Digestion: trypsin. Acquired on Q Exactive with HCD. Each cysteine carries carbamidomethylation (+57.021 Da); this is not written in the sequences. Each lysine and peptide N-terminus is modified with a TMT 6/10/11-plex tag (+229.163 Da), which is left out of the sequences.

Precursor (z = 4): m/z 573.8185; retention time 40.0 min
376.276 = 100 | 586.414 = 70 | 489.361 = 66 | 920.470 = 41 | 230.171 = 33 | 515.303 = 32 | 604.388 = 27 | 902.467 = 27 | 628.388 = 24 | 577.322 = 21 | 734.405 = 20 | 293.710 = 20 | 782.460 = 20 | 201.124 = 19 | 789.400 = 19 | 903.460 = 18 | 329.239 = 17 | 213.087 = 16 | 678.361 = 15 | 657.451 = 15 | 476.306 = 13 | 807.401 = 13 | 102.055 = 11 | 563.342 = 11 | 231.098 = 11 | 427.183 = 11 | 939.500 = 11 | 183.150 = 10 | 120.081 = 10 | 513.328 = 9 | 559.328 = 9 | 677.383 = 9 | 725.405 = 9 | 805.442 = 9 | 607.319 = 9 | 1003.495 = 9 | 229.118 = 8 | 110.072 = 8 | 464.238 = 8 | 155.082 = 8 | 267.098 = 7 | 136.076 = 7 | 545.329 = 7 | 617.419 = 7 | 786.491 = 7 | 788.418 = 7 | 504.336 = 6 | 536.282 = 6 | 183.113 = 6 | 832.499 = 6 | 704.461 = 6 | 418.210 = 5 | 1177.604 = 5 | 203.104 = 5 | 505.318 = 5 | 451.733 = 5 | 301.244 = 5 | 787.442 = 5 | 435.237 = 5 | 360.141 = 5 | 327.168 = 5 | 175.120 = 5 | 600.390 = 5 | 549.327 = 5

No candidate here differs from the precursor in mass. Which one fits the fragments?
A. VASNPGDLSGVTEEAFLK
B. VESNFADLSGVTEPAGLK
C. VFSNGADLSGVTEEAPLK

C
Series b and y, matched ions: 3 for A, 4 for B and 14 for C.

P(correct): 0.99
Ions assigned: y1+ (376.276) | y3+ (586.414) | y2+ (489.361) | b7+ (920.470) | whole tag (230.171) | b5+ (734.405) | y3++ (293.710) | int. LS (201.124) | b1+ (329.239) | int. TE-H2O (213.087) | y4+ (657.451) | b2+ (476.306) | immonium E (102.055) | b3+ (563.342) | int. TE (231.098) | int. EEAP (427.183) | immonium F (120.081) | b4+ (677.383) | b6+ (805.442) | int. DL (229.118) | b3-H2O+ (545.329) | y5+ (786.491) | b6-NH3+ (788.418) | int. LS-H2O (183.113) | b10+ (1177.604) | int. TE-CO (203.104) | a1+ (301.244) | int. TEE (360.141) | y8-H2O++ (549.327)